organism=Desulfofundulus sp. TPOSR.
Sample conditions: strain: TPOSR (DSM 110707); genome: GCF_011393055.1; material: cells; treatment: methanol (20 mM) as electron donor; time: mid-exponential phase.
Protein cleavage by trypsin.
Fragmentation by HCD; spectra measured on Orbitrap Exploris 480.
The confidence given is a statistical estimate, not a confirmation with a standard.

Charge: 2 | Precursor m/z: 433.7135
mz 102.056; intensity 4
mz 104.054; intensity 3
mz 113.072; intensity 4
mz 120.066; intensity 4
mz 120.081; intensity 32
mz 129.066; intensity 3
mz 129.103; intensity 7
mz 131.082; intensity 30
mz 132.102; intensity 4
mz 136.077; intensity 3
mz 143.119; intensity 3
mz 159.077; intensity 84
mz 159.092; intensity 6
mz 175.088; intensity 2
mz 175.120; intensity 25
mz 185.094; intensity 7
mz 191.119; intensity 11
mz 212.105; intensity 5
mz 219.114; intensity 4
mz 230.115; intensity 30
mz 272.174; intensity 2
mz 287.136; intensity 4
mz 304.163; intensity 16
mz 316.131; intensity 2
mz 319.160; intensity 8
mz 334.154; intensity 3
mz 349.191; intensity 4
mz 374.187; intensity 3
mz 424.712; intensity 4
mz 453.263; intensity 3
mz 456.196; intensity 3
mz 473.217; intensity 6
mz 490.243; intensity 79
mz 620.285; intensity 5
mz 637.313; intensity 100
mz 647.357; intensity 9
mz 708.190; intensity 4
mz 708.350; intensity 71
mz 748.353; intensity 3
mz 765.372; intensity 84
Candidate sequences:
1) TGAFWER	70%
Peak labels: 637.31: y4, 159.08: b2, 765.37: y6, 490.24: y3, 708.35: y5, 120.08: immonium F, 131.08: a2, 230.12: b3, 175.12: y1, 304.16: y2, 191.12: AF-CO internal, 319.16: y4²⁺, 159.09: immonium W, 473.22: y3-NH3, 212.11: b3-H2O, 620.29: y4-NH3, 287.14: y2-NH3, 219.11: AF internal, 424.71: precursor-H2O²⁺, 102.06: immonium E, 374.19: y6-H2O²⁺, 334.15: FW internal, 129.07: GA internal, 316.13: WE internal